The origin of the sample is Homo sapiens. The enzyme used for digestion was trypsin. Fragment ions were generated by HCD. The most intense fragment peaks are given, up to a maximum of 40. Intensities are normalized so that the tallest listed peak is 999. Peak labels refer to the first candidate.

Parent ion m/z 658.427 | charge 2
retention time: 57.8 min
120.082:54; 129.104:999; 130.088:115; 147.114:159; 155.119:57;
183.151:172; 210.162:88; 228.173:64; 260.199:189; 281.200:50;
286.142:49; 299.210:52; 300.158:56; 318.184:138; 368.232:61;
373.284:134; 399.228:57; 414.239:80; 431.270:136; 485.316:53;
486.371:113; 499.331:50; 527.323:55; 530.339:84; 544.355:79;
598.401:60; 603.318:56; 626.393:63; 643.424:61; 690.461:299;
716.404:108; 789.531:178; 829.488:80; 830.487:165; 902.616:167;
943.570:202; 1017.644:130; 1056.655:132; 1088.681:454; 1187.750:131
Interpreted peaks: y1-H2O (129.104); y10 (1088.681); y6 (690.461); b9 (943.570); y2 (260.199); y7 (789.531); y8 (902.616); b8 (830.487); y1 (147.114); internal GFL (318.184); internal GFLL (431.270); y3 (373.284); b10 (1056.655); y11 (1187.750); y9 (1017.644); y1-NH3 (130.088); y4 (486.371); b2-H2O (210.162); b4 (414.239); b2 (228.173); b6 (626.393); a6 (598.401); internal VADL (399.228); internal ADL (300.158); b5 (527.323); immonium F (120.082); b3 (299.210); a5 (499.331); b3-H2O (281.200); internal VAD (286.142)
Shortlist: {"KVADLVGFLLLK": "almost certain"}
PTMs: none; Monoisotopic mass: 1314.8275 Da; Cleavages seen: 10 of 11; Neutral mass: 1314.839 Da; Residues whose order the peaks leave open: G7-F8